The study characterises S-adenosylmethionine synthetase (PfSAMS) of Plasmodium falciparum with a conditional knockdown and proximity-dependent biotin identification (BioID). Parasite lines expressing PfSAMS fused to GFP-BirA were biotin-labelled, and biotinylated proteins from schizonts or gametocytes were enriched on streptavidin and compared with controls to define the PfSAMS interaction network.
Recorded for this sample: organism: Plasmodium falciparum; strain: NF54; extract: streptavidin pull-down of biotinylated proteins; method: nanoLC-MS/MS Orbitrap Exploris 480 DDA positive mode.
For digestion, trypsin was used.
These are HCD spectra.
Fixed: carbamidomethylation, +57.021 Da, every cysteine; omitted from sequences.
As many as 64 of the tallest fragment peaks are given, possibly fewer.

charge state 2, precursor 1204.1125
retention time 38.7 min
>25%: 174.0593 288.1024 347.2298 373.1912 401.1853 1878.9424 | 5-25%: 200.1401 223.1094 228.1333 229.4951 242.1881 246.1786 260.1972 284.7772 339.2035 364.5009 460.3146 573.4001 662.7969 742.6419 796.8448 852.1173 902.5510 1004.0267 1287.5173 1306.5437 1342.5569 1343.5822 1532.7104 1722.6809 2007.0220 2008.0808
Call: (+42.01)-MNIKPNDEQTEYSEILISIK (99%)
Modifications: acetylation on the N-terminus
Elemental formula: C105H171N25O37S
Precursor error: +4.8 ppm
Share of listed intensity explained: 77%
Backbone bonds with an ion: 10 of 19
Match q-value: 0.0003
Stretches of unproven order: P5-Y12, E14-I15, I19-K20
Assigned peaks: 174.06 [b1], 200.14 [int NI-CO], 228.13 [int NI], 242.19 [y2-H2O], 260.20 [y2], 288.10 [b2], 347.23 [y3], 373.19 [a3], 401.19 [b3], 460.31 [y4], 573.40 [y5], 662.80 [b11-H2O++], 796.84 [b13++], 902.55 [y8], 1004.03 [y17++], 1878.94 [y16], 2007.02 [y17]